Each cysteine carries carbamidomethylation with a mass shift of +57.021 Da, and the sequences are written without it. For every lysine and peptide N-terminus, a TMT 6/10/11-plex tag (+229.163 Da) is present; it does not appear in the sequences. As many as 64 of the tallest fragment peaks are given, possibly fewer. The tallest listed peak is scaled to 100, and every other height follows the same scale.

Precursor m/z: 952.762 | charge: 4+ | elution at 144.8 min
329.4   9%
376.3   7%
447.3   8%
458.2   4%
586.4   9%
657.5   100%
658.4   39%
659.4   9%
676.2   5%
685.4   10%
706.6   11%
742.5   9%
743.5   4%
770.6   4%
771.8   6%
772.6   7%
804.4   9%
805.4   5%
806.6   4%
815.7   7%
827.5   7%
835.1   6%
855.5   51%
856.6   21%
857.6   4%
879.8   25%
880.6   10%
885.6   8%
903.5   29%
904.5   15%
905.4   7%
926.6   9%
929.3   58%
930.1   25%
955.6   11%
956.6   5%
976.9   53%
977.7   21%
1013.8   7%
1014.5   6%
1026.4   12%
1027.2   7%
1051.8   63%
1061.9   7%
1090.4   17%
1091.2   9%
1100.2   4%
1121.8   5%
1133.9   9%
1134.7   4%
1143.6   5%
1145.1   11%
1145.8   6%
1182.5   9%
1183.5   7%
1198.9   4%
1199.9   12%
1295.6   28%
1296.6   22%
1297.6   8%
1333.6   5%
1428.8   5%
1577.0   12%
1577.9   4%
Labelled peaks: y4 = 657.5, b8 = 1051.8, b17(2+) = 929.3, y17(2+) = 976.9, b6 = 855.5, y4 M+1 = 658.4, b16(2+) = 879.8, b6 M+1 = 856.6, y20(2+) = 1090.4, y18(2+) = 1026.4, b4 = 685.4, b5 = 742.5, y4(2+) = 329.4, b3 = 586.4, a7 = 926.6, y21(2+) = 1133.9, y6 = 885.6, y2 = 447.3, y1 = 376.3, y7 = 1014.5, y8 = 1143.6, y5 = 770.6, b5 M+1 = 743.5
Best match: IQDVGLVPMGGVM[+15.9949]SGAVPAAAAQEAVEEDIPIAK
Assignment confidence: 75%
Lower-ranked matches: IQDVGLVPM[+15.9949]GGVMSGAVPAAAAQEAVEEDIPIAK (confidence 25%)
Protein match: Large ribosomal subunit protein bL12m (MRPL12, P52815) | Position in protein: 92-125 | Protein's organism: Homo sapiens | Measured neutral mass: 3807.019 Da

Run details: This one is from Homo sapiens. Enzyme: trypsin. Fragmentation was carried out by CID, with Orbitrap Fusion Lumos as the instrument. Fragment masses are of low resolution, good to about 0.5 m/z.